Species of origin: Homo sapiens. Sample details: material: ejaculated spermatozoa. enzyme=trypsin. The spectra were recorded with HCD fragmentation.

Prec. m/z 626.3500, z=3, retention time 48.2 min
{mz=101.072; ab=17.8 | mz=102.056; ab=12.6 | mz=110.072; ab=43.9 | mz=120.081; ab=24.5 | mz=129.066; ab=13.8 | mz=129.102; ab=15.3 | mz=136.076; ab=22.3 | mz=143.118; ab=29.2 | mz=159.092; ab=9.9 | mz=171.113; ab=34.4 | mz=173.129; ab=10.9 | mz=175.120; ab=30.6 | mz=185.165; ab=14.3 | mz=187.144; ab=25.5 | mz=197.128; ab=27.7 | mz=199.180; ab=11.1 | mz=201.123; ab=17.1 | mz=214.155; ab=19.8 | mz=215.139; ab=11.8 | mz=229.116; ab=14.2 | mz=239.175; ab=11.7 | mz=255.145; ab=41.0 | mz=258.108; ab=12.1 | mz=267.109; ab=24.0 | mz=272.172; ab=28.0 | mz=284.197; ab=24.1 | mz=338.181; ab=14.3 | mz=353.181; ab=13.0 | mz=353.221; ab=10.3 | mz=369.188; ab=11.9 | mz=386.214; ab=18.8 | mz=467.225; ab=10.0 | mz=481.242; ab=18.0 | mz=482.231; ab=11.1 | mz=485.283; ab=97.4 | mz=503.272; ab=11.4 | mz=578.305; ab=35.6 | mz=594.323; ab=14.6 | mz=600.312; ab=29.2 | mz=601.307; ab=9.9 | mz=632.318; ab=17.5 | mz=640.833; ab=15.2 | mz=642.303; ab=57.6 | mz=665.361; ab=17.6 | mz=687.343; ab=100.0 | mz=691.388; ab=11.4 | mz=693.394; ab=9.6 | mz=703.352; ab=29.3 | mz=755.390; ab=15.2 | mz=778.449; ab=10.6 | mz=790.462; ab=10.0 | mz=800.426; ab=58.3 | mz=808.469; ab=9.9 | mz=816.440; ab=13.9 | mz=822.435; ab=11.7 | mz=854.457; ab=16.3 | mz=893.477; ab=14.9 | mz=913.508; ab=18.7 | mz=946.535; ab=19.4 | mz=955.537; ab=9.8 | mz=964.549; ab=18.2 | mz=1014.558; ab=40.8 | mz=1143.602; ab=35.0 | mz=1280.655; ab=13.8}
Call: LGLLSLHETILSDVNPR [90%]
Modifications: none
Elemental formula: C83H141N23O26
Backbone bonds with an ion: 13 of 16
Protein: Potassium channel subfamily U member 1 (KCNU1, A8MYU2)
Location: 963-979
Taxon: Homo sapiens
Residues the ladder does not order: L1-G2, L4-L6
Fragment assignments:
* 102.056 = imm(E)
* 110.072 = imm(H)
* 143.118 = a2+
* 171.113 = b2+
* 173.129 = internal LS-CO
* 175.120 = y1+
* 187.144 = internal TI-CO
* 197.128 = internal TI-H2O
* 201.123 = internal LS
* 215.139 = internal TI
* 255.145 = y2-NH3+
* 267.109 = internal HE
* 272.172 = y2+
* 284.197 = b3+
* 338.181 = internal SLH
* 369.188 = y3-NH3+
* 386.214 = y3+
* 467.225 = internal SLHE
* 481.242 = internal LHET
* 485.283 = y4+
* 600.312 = y5+
* 632.318 = y11-NH3++
* 640.833 = y11++
* 687.343 = y6+
* 800.426 = y7+
* 913.508 = y8+
* 946.535 = b9-H2O+
* 964.549 = b9+
* 1014.558 = y9+
* 1143.602 = y10+
* 1280.655 = y11+